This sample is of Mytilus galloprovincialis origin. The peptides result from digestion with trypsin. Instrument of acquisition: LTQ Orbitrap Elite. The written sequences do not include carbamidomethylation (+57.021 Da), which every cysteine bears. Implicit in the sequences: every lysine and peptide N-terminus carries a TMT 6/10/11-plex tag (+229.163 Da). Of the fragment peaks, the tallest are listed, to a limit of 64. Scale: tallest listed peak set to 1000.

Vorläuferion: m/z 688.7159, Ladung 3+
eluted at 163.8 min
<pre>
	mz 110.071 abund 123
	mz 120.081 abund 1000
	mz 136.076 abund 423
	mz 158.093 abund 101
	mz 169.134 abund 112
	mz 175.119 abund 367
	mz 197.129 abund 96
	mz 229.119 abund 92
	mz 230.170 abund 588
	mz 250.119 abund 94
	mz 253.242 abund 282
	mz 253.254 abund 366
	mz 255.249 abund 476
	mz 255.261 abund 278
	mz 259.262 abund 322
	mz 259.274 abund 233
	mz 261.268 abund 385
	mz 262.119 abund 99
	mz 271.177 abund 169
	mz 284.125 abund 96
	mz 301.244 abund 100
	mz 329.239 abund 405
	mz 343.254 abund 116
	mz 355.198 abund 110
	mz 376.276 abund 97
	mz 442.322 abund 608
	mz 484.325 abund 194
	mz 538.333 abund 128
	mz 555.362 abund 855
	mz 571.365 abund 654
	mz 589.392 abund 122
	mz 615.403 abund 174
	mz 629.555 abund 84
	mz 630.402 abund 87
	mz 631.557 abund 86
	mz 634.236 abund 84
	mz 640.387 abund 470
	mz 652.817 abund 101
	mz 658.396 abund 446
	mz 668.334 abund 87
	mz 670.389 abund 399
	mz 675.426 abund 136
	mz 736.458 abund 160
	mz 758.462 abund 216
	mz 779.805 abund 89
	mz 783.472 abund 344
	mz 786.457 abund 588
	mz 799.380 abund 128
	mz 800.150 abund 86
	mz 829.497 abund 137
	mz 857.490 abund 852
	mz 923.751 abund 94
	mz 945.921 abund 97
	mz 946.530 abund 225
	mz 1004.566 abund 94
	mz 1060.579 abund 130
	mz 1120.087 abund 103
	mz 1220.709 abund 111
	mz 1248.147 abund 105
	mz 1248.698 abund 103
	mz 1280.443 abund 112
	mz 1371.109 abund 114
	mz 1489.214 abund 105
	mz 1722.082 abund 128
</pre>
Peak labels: imm F at 120.08, y5 at 555.36, b6 at 857.49, b3 at 571.37, b2 at 442.32, cleaved tag at 230.17, b5 at 786.46, b4-18 at 640.39, b4 at 658.40, imm Y at 136.08, b1 at 329.24, y6 at 670.39, y1 at 175.12, y7 at 783.47, y8 at 946.53, a5 at 758.46, y4 at 484.33, y2-17 at 271.18, a6 at 829.50, y9 at 1060.58, y5-17 at 538.33, int(PV-28) at 169.13, y1-17 at 158.09, a1 at 301.24, int(FN) at 262.12, int(DAP) at 284.13, int(PV) at 197.13, b7 at 1004.57, int(LD) at 229.12, a4 at 630.40
Putative IDs:
- VIESQAFNYLDAPVLR, probability 99%
Modified residues: only the fixed ones
Molecular formula: C92[13C]4H151N22[15N]O27
Theoretical neutral mass: 2063.1254 Da
Explained intensity: 66%
Bonds covered: 13 of 15
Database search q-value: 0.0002
Stretches of unproven order: P13-L15